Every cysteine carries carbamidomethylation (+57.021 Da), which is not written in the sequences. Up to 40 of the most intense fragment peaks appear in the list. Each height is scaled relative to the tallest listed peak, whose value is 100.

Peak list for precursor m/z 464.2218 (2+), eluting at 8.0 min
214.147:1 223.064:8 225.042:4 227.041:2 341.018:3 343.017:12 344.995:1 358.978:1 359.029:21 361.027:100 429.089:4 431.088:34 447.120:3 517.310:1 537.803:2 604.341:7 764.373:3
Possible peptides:
* YCSAK[Lactyl]AR: 40%
Observed mass: 926.429 Da
Interpreted peaks:
- y4, 517.31
- y5, 604.34
- y6, 764.37

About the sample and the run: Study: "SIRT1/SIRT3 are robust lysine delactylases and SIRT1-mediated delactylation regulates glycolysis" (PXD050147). Sample species: Homo sapiens. Protease used: trypsin. Recorded with HCD fragmentation (instrument: Q Exactive HF).